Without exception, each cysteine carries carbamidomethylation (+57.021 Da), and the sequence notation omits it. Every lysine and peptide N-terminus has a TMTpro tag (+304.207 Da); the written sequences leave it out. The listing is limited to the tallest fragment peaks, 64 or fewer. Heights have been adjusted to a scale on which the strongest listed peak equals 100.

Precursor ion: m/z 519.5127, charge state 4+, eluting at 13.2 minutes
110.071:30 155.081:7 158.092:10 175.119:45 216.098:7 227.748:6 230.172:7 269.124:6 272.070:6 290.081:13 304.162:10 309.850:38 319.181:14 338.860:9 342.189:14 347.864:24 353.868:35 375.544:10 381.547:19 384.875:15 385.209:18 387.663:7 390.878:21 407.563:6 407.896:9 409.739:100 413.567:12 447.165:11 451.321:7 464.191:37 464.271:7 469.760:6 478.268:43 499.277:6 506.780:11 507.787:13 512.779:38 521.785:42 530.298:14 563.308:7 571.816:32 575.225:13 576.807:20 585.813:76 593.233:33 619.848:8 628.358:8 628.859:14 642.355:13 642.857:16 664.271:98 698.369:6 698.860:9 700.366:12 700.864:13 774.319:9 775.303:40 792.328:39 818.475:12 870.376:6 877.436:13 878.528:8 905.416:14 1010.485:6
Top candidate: LREDHSQLQAECER 0.99
Calculated monoisotopic mass: 2074.0186 Da | Precursor mass error: +1.5 ppm | Matched intensity: 66% | Bonds covered: 10 of 13 | Protein: Mitotic spindle assembly checkpoint protein MAD1 (MAD1L1, Q9Y6D9) | Organism: Homo sapiens | Measured neutral mass: 2074.022 Da | Residues the ladder does not order: L1-D4
Peak annotations: 110.07 is H immonium, 158.09 is y1-NH3, 175.12 is y1, 216.10 is internal SQ, 272.07 is internal EC-H2O, 290.08 is internal EC, 304.16 is y2, 319.18 is b5+++, 387.66 is y6-H2O++, 390.88 is b7+++, 409.74 is b4++, 447.17 is y3-NH3, 464.19 is y3, 478.27 is b5++, 512.78 is b6-H2O++, 521.79 is b6++, 575.23 is y4-H2O, 576.81 is b7-H2O++, 585.81 is b7++, 593.23 is y4, 642.36 is b8++, 642.86 is b8++ isotope, 664.27 is y5, 774.32 is y6-H2O, 775.30 is y6-NH3, 792.33 is y6, 818.48 is b4, 877.44 is b12-H2O++, 905.42 is y7

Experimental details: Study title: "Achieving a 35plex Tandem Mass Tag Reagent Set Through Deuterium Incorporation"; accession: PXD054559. The sample was obtained from Homo sapiens. Experimental condition: material: cells. Cleaved with trypsin. Method used for fragmentation: HCD.